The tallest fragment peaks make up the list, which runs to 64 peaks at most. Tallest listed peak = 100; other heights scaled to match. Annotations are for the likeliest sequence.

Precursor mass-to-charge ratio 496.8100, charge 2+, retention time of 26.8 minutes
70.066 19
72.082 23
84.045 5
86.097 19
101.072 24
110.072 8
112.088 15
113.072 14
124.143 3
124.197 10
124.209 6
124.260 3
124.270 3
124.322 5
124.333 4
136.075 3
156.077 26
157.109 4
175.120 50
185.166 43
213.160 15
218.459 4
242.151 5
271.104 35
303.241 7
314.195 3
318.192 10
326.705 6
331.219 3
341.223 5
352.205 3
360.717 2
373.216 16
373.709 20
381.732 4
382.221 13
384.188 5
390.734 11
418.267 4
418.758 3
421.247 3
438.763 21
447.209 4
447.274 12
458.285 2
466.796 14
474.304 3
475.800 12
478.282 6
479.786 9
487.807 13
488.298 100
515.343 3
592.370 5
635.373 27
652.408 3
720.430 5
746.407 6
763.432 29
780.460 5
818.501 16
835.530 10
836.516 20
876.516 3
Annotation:
- imm(V), 72.082
- imm(Q-NH3), 84.045
- imm(L/I), 86.097
- imm(Q), 101.072
- imm(H), 110.072
- imm(R-NH3), 112.088
- y1-H2O, 157.109
- y1, 175.120
- a2, 185.166
- b2, 213.160
- int. LQ, 242.151
- y2-NH3, 314.195
- y4-NH3^2, 318.192
- y4^2, 326.705
- y2, 331.219
- b3, 341.223
- y5-NH3^2, 382.221
- y5^2, 390.734
- y6-NH3^2, 438.763
- y6^2, 447.274
- b4, 478.282
- precursor-H2O^2, 487.807
- precursor-NH3^2, 488.298
- y3, 515.343
- y4-NH3, 635.373
- y4, 652.408
- y5-NH3, 763.432
- y5, 780.460
- b6, 818.501
- y6-NH3, 876.516
Putative IDs:
* VLQHK(+56.03)RR	probable, 90%
Chemical formula: C43H77N17O10; Error: +1.5 ppm; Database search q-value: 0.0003; Precursor neutral mass: 991.605 Da; Order not fixed by the main ion series: none

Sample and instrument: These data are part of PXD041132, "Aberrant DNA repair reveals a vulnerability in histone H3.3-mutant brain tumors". Taxon: Homo sapiens. Recorded for this sample: strain: U2OS; material: cells (histone gel bands from total extract). The protease used was trypsin. MS instrument: Q Exactive HF | fragmentation: HCD.